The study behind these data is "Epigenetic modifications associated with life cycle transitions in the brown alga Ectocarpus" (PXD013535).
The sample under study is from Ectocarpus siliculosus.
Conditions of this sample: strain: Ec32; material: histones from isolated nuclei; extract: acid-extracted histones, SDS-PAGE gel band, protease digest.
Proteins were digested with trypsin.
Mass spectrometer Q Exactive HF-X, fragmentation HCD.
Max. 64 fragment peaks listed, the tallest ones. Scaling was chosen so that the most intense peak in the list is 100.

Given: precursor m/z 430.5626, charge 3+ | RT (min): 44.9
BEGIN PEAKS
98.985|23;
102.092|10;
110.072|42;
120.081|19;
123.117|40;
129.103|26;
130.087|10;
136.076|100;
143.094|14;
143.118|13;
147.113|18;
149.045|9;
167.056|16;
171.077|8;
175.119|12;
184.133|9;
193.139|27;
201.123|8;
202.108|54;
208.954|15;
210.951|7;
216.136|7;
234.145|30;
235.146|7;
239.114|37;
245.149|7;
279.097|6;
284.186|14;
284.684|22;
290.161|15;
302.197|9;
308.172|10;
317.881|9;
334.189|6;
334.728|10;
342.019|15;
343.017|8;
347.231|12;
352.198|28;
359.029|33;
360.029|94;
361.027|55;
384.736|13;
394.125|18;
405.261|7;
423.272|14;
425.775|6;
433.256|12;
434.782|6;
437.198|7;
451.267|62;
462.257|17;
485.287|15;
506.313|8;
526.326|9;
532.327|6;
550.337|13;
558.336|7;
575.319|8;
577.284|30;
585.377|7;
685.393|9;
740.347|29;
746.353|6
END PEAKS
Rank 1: HTLVVYDDLSK
Confidence: 99%
Other possibilities: none
Formula: C58H92N14O19
Monoisotopic mass: 1288.6663 Da
Matched intensity: 42%
Protein match: ATP synthase subunit alpha, chloroplastic (atpA, D1J797)
Protein's organism: Ectocarpus siliculosus
Measured neutral mass: 1288.666 Da
Order not shown by the fragments: H1-T2
Assigned peaks: 147.113 -> y1+ | 234.145 -> y2+ | 347.231 -> y3+ | 462.257 -> y4+ | 577.284 -> y5+ | 740.347 -> y6+ | 239.114 -> b2+ | 352.198 -> b3+ | 451.267 -> b4+ | 550.337 -> b5+ | 129.103 -> y1-H2O+ | 130.087 -> y1-NH3+ | 216.136 -> y2-H2O+ | 334.189 -> b3-H2O+ | 433.256 -> b4-H2O+ | 532.327 -> b5-H2O+ | 423.272 -> a4+ | 394.125 -> int. YDD | 110.072 -> imm(H) | 136.076 -> imm(Y)